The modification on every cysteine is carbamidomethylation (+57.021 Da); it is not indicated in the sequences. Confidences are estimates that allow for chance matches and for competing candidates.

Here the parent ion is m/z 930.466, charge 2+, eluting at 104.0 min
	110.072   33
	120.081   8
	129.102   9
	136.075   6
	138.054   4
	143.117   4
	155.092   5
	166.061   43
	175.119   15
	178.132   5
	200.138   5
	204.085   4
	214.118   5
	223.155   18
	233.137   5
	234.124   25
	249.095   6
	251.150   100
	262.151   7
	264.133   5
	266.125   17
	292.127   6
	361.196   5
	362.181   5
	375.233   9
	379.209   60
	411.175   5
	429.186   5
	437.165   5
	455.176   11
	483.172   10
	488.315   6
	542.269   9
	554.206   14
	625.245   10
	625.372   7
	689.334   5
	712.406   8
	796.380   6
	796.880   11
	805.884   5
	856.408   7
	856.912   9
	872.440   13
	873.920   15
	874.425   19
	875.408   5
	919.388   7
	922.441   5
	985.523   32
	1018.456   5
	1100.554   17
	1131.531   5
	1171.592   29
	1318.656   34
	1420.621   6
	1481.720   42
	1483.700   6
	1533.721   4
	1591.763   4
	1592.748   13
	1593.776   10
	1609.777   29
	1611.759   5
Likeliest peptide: IHQYFADLCSHLLSR (prob. 99%)
Molecular formula: C83H126N24O23S | Calculated mass: 1858.9148 Da | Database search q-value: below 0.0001 | From protein: UDP-glucuronosyltransferase 3A1 (Ugt3a1, Q3UP75) | Protein positions: 112-126 | Protein's organism: Mus musculus
Ion assignments: [(251.15, "b2"), (379.21, "b3"), (1481.72, "y12"), (1318.66, "y11"), (110.07, "imm. H"), (985.52, "y8"), (1171.59, "y10"), (1609.78, "y13"), (874.43, "y14^2+ M+1"), (223.16, "a2"), (266.13, "internal HQ"), (1100.55, "y9"), (873.92, "y14^2+"), (175.12, "y1"), (1592.75, "y13-NH3"), (872.44, "y7"), (796.88, "y13-NH3^2+"), (375.23, "y3"), (542.27, "b4"), (120.08, "imm. F"), (712.41, "y6"), (262.15, "y2"), (625.37, "y5"), (796.38, "y13-H2O^2+"), (136.08, "imm. Y"), (488.32, "y4"), (292.13, "internal QY"), (875.41, "b7"), (429.19, "internal HQY"), (362.18, "b3-NH3"), (689.33, "b5"), (361.20, "b3-H2O"), (264.13, "internal QY-CO"), (233.14, "b2-H2O"), (1591.76, "y13-H2O")]

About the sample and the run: Source species: Mus musculus. Recorded for this sample: genotype: wild type; material: kidney; extract: integral membrane fraction (carbonate-extracted); time: adult. Proteins were cut into peptides with trypsin.